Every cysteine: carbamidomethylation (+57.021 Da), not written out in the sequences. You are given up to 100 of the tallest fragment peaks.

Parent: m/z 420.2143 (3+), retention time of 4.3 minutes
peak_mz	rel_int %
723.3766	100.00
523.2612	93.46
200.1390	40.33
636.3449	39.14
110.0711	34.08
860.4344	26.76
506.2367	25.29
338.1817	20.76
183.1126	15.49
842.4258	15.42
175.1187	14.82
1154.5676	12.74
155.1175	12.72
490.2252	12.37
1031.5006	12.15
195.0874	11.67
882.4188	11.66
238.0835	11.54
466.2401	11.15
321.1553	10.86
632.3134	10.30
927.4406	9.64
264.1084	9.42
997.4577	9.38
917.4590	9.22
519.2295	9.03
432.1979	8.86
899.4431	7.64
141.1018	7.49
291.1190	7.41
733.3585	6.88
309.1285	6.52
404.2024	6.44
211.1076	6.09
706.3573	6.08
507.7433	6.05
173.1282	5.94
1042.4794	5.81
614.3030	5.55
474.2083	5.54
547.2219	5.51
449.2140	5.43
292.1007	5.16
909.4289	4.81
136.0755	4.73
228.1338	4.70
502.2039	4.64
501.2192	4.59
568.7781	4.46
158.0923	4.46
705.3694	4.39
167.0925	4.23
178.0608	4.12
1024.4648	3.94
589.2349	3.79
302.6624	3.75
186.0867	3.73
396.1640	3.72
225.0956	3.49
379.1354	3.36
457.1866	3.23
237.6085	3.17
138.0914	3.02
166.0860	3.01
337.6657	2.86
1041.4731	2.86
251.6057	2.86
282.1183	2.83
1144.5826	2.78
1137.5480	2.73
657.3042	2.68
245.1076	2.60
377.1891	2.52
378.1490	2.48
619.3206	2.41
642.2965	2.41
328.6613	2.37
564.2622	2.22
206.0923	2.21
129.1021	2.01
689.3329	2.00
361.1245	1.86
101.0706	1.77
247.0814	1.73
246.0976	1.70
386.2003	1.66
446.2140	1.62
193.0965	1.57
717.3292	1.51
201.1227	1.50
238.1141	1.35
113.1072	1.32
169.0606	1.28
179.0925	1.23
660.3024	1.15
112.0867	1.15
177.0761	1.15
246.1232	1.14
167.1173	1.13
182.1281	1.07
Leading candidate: NLNGHSIGQYR (prob. 0.99)
Theoretical neutral mass: 1257.6214 Da | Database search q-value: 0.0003 | Order taken from the database: none
Peak identities:
y1	175.12
y2	338.18
y3	466.24
y4	523.26
y5	636.34
y6	723.38
y7	860.43
y8	917.46
y9	1031.50
y10	1144.58
b2	228.13
y1-NH3	158.09
y2-NH3	321.16
y3-NH3	449.21
y4-NH3	506.24
y5-NH3	619.32
y6-H2O	705.37
y6-NH3	706.36
y7-H2O	842.43
y8-H2O	899.44
y9-NH3++	507.74
b2-NH3	211.11
b5-NH3	519.23
a2	200.14
int. GH-CO	167.09
int. SI-CO	173.13
int. SI-H2O	183.11
int. GQ	186.09
int. GH	195.09
int. SI	201.12
int. HS	225.10
int. GHS-H2O	264.11
int. GHS	282.12
int. NGH	309.13
int. SIGQ	386.20
int. NGHS	396.16
immonium Q	101.07
immonium H	110.07
immonium R-NH3	112.09
immonium Y	136.08

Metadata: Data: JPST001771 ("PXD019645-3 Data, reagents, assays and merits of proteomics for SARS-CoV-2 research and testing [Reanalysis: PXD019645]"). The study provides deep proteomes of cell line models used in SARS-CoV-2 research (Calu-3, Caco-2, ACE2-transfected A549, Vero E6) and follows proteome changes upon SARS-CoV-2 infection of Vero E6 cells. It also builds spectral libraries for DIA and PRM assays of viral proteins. The sample: material: cells. Peptides were produced with trypsin as the protease. Source instrument: Orbitrap Fusion Lumos.